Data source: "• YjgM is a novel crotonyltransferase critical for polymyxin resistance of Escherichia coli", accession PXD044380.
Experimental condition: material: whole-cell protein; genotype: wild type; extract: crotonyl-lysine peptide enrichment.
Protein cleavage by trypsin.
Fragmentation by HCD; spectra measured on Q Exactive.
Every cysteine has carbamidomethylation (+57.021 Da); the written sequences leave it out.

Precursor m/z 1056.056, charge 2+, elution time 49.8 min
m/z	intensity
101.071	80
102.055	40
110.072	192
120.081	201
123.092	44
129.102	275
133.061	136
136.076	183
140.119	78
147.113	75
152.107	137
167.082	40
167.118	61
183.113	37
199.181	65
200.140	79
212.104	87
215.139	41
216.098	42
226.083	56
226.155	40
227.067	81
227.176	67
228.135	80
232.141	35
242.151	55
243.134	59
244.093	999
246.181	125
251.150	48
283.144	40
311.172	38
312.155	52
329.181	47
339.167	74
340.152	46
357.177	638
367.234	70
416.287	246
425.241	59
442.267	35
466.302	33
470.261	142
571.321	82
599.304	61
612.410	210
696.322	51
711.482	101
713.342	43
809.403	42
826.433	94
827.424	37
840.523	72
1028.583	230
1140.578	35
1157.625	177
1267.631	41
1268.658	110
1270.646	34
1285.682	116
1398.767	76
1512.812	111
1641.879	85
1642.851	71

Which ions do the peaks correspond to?
imm(Q) = 101.07; imm(E) = 102.06; y1-H2O = 129.10; y1 = 147.11; LL-CO internal = 199.18; NL-CO internal = 200.14; LE-CO internal = 215.14; a2 = 216.10; b2-H2O = 226.08; b2-NH3 = 227.07; LL internal = 227.18; NL internal = 228.14; QL internal = 242.15; LE internal = 243.13; b2 = 244.09; y2 = 246.18; a3 = 329.18; b3-H2O = 339.17; b3-NH3 = 340.15; b3 = 357.18; K(cr)GI internal = 367.23; y4 = 416.29; EVK(cr) internal = 425.24; a4 = 442.27; VK(cr)GI internal = 466.30; b4 = 470.26; b5 = 599.30; y5 = 612.41; b6-NH3 = 696.32; y6 = 711.48; b6 = 713.34; b7-NH3 = 809.40; b7 = 826.43; y7 = 840.52; y9 = 1028.58; y10 = 1157.63; y11-NH3 = 1268.66; y11 = 1285.68; y12 = 1398.77; y13 = 1512.81

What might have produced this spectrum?
DQLLENLQEGMEVK(cr)GIVK [99%]

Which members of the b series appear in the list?
b2, b3, b4, b5, b6 and b7.

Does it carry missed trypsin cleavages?
No missed sites.